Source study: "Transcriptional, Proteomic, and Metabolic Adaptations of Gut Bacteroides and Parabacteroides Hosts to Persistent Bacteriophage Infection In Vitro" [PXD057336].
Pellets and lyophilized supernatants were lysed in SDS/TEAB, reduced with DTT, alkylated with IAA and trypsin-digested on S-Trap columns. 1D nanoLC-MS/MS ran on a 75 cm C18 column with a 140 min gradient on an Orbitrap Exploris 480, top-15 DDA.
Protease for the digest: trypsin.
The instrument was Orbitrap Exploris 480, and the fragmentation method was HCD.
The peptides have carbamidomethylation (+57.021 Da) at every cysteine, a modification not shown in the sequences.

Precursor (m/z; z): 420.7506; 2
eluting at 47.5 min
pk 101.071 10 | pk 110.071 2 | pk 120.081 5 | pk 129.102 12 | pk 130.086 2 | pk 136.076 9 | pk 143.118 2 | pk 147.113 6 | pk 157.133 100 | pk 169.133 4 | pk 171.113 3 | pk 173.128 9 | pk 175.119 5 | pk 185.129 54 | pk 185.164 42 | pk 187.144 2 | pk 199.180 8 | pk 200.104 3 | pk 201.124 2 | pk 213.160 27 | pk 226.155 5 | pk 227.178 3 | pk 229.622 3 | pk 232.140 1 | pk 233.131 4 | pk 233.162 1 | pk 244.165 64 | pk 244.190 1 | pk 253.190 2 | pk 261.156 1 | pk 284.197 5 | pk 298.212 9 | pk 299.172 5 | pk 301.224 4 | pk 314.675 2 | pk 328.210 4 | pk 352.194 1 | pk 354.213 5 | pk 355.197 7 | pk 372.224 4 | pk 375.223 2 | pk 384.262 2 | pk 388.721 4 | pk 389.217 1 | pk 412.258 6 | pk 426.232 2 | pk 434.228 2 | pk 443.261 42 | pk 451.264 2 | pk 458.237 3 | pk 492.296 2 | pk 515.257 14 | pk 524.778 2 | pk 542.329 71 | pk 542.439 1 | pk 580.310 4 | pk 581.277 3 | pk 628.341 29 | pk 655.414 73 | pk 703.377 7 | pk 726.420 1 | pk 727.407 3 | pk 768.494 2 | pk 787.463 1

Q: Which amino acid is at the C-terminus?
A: Arginine (R).

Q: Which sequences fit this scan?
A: IVIGPEGR (99%)

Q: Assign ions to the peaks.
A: 175.12 is y1, 185.16 is a2, 213.16 is b2, 229.62 is y4++, 232.14 is y2, 314.68 is y6++, 458.24 is y4, 515.26 is y5, 628.34 is y6, 727.41 is y7
Likely interfering peptide: ALIVAQPK [z=2] - 147.11 is y1, 185.13 is b2, 244.17 is y2, 298.21 is b3, 372.22 is y3, 443.26 is y4, 542.33 is y5, 655.41 is y6, 768.49 is y7